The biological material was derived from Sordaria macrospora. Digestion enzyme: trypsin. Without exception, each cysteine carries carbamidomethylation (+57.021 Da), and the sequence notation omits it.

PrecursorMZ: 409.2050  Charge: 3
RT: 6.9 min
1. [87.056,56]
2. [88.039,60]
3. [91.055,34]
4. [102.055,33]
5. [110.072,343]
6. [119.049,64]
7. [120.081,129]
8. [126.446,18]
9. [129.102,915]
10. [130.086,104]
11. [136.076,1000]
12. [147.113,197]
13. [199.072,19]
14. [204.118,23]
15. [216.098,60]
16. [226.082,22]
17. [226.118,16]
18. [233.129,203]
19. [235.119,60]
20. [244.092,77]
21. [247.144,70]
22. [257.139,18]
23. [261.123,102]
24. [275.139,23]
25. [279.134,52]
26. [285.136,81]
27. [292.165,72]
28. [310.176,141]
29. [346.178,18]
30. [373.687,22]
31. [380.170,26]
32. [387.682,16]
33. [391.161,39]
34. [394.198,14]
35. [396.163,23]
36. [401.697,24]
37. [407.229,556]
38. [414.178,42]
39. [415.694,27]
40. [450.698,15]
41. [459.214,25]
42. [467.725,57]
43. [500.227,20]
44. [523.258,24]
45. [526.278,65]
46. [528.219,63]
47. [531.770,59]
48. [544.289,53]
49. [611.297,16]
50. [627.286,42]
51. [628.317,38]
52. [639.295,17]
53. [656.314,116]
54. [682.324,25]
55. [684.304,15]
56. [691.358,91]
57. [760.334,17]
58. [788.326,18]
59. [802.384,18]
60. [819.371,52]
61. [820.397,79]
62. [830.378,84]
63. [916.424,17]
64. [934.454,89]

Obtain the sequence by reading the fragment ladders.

A neutral mass of 1224.593 Da follows from the precursor at m/z 409.2050 with charge 3+.

For the y series, read from the C-terminus and start from water plus a proton (19.018):
y1 147.113: +128.095 = K
y2 310.176: +163.063 = Y
y3 407.229: +97.053 = P
y4 544.289: +137.060 = H
y5 691.358: +147.069 = F
y6 820.397: +129.039 = E
y7 934.454: +114.057 = N
Going from the last y ion to the whole peptide (MH+): 291.15 = a gap that may be K + Y (this step gives no order)

Starting from a proton (1.007), the b series reads from the N-terminus:
b2 292.165: +291.158 = a gap that may be K + Y (this step gives no order)
b(n) 682.324: +390.159 = an unresolved gap
b(n) 819.371: +137.047 = H
b(n) 916.424: +97.053 = P
From the final b ion to the full peptide (MH+, water subtracted): 291.17 = a gap that may be K + Y (this step gives no order)

These steps get as far as {291.158}NEFHPYK, leaving the gaps open.

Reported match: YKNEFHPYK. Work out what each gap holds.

Gap 291.158 -> YK (291.158)
Total: 1224.593 Da calculated, 1224.593 Da from the precursor.

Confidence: 0.99
Fragment ions:
m/z 147.113: y1
m/z 310.176: y2
m/z 407.229: y3
m/z 204.118: y3^2+
m/z 544.289: y4
m/z 691.358: y5
m/z 346.178: y5^2+
m/z 820.397: y6
m/z 934.454: y7
m/z 467.725: y7^2+
m/z 531.770: y8^2+
m/z 292.165: b2
m/z 682.324: b5
m/z 819.371: b6
m/z 916.424: b7
m/z 129.102: y1-H2O
m/z 130.086: y1-NH3
m/z 526.278: y4-H2O
m/z 802.384: y6-H2O
m/z 401.697: y6-H2O^2+
m/z 459.214: y7-NH3^2+
m/z 523.258: y8-NH3^2+
m/z 275.139: b2-NH3
m/z 216.098: int(NE-CO)
m/z 226.082: int(NE-H2O)
m/z 233.129: int(PY-CO)
m/z 235.119: int(HP)
m/z 244.092: int(NE)
m/z 257.139: int(FH-CO)
m/z 261.123: int(PY)
m/z 285.136: int(FH)
m/z 391.161: int(NEF)
m/z 396.163: int(EFH-H2O)
m/z 414.178: int(EFH)
m/z 528.219: int(NEFH)
m/z 87.056: imm N
m/z 102.055: imm E
m/z 110.072: imm H
m/z 120.081: imm F
m/z 136.076: imm Y